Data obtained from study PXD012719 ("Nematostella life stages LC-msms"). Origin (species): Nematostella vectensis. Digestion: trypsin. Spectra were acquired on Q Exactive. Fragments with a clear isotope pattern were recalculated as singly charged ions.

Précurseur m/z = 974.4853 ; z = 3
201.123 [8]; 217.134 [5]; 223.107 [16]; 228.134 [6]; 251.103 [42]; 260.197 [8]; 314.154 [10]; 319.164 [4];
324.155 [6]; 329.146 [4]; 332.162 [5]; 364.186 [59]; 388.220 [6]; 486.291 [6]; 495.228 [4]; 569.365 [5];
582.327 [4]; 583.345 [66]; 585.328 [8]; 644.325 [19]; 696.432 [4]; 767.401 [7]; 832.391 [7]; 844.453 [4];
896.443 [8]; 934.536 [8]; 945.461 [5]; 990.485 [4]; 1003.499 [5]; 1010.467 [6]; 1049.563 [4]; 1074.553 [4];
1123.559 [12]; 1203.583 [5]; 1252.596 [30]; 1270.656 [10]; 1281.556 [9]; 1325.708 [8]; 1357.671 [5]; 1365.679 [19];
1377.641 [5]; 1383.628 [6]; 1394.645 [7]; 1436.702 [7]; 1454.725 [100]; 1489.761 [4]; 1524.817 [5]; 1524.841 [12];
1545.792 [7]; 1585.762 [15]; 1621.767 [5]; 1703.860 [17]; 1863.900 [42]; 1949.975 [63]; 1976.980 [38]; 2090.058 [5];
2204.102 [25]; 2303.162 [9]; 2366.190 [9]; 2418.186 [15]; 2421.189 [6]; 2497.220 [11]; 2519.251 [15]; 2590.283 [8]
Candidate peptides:
1. ISMATDVNIIC[Carbamidomethyl]GTGYYLDHTLPPEIK 0.99
Formula: C130H205N31O41S2; Mass error: -0.3 ppm; Share of listed intensity explained: 37%; Cleavages seen: 18 of 25; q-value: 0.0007; From protein: Phosphotriesterase-related protein (v1g177083, A7RFA1); Protein positions: 114-139; Protein's organism: Nematostella vectensis; Measured neutral mass: 2920.434 Da; Residues the ladder does not order: I1-S2, G12-T13, G14-Y15, Y16-L17, H19-T20, P23-E24, I25-K26
Assignments:
mz,ion
583.345,y5
1863.900,y16
1976.980,y17
2204.102,y19
1703.860,y15
2418.186,y21
2519.251,y22
314.154,b3-18
2303.162,y20
260.197,y2
2590.283,y23
201.123,b2
1325.708,y11
934.536,y8
1545.792,y13
832.391,b8
486.291,y4
324.155,int PPE
2090.058,y18
332.162,b3
945.461,b9
329.146,int DVN
696.432,y6
1049.563,y9